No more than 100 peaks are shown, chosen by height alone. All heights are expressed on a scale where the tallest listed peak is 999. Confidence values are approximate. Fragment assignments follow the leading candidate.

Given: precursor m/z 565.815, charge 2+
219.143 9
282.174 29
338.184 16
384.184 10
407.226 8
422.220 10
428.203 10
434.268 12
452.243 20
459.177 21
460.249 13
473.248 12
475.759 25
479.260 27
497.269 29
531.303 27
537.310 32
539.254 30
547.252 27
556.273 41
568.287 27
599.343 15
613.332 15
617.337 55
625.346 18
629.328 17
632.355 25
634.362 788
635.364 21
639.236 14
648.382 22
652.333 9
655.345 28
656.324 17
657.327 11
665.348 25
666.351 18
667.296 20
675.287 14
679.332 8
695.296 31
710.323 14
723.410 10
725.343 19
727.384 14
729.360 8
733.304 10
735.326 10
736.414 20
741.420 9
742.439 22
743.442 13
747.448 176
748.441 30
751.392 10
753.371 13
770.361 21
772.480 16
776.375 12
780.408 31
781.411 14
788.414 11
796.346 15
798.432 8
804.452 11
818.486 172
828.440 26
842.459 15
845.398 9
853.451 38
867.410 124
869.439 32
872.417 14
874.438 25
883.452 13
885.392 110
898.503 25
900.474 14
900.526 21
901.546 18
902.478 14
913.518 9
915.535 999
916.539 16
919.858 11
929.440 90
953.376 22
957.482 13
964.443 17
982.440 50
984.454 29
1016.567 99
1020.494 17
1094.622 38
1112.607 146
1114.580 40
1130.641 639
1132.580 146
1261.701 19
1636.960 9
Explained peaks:
  282.174 int. PAI
  384.184 b4+
  460.249 int. PSFK
  479.260 b5-H2O+
  497.269 b5+
  537.310 y4+
  613.332 int. PAIPSF
  617.337 y5-NH3+
  634.362 y5+
  635.364 y5+ isotope
  747.448 y6+
  748.441 y6+ isotope
  818.486 y7+
  898.503 y8-NH3+
  915.535 y8+
  916.539 y8+ isotope
  1016.567 y9+
Suggested sequence: NTPAIPSFKR (0.99)
Mods: none | Share of listed intensity explained: 49% | Bonds covered: 6 of 9 | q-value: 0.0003 | Order taken from the database: S7-R10

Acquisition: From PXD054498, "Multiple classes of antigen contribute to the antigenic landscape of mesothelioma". Sample organism: Homo sapiens. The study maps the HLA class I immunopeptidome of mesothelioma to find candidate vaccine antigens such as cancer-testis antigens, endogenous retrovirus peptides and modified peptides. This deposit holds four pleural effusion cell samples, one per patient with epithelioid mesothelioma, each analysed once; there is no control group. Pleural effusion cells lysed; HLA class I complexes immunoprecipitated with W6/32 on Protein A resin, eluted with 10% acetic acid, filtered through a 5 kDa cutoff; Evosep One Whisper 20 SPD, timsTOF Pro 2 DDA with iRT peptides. A protease was not used on the sample before the peptides were measured. Spectrometer: Bruker Daltonics timsTOF series.